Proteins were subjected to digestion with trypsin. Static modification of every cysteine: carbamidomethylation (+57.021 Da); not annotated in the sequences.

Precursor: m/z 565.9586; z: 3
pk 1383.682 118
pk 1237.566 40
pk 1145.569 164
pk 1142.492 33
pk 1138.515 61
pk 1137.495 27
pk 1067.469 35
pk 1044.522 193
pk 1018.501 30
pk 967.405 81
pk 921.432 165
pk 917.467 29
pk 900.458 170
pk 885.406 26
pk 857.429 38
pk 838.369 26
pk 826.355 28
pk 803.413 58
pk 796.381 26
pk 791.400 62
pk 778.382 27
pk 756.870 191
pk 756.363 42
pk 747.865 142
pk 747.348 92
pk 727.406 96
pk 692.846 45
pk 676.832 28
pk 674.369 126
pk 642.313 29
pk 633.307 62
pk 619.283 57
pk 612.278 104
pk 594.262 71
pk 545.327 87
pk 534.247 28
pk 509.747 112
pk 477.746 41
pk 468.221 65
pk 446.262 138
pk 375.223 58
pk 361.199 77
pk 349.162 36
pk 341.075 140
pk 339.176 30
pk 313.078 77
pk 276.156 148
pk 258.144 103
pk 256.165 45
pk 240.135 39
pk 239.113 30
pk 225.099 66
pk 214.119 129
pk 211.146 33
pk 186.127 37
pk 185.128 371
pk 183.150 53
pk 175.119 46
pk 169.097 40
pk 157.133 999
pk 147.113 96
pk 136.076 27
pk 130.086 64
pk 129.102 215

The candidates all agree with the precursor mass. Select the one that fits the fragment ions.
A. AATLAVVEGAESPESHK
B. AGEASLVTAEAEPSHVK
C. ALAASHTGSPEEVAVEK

C, that is, ALAASHTGSPEEVAVEK. Looking at matched b and y ions, we get 1 for A, 1 for B and 14 for C.

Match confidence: 99%
Peak labels: 129.10 -> y1-H2O | 130.09 -> y1-NH3 | 147.11 -> y1 | 157.13 -> a2 | 185.13 -> b2 | 225.10 -> internal SH | 239.11 -> internal HT | 256.17 -> b3 | 258.14 -> y2-H2O | 276.16 -> y2 | 375.22 -> y3 | 446.26 -> y4 | 545.33 -> y5 | 633.31 -> y12-NH3(2+) | 674.37 -> y6 | 747.87 -> y15-NH3(2+) | 756.36 -> y15(2+) | 778.38 -> b9-H2O | 796.38 -> b9 | 803.41 -> y7 | 900.46 -> y8 | 1044.52 -> y10 | 1145.57 -> y11